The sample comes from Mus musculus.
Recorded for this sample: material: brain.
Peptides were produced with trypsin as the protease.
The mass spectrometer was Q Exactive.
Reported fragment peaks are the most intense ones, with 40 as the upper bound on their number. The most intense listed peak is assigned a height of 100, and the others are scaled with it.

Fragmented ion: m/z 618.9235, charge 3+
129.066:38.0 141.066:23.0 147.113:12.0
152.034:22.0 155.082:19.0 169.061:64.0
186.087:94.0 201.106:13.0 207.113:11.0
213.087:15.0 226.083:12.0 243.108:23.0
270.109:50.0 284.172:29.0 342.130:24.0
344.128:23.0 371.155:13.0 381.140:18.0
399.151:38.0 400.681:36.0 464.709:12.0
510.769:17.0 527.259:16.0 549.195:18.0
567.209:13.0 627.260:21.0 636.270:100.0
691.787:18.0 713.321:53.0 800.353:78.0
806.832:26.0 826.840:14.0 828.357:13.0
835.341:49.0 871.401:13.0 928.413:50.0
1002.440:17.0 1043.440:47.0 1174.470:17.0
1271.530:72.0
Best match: GQGPDEPMDGASGENEHK [near certain]
PTMs: none | Calculated mass: 1853.7486 Da | Explained intensity: 85% | Bond coverage: 12 of 17 | Taxon: Mus musculus | Residues whose order the peaks leave open: G1-Q2, P4-E6, G10-A11, G13-E14
Explained peaks: 636.270 -> y12²⁺, 186.087 -> b2, 800.353 -> y7, 1271.530 -> y12, 169.061 -> b2-NH3, 713.321 -> y6, 270.109 -> internal-GPD, 928.413 -> y9, 835.341 -> y16²⁺, 1043.440 -> y10, 129.066 -> internal-GA, 399.151 -> internal-GPDE, 400.681 -> y7²⁺, 284.172 -> y2, 806.832 -> y15²⁺, 342.130 -> internal-PDE, 243.108 -> b3, 344.128 -> internal-PMD, 627.260 -> y12-H2O²⁺, 155.082 -> internal-GP, 691.787 -> y13-H2O²⁺, 1174.470 -> y11, 527.259 -> y4, 213.087 -> internal-PD, 567.209 -> b6-NH3, 147.113 -> y1, 226.083 -> b3-NH3, 464.709 -> y9²⁺, 207.113 -> y3²⁺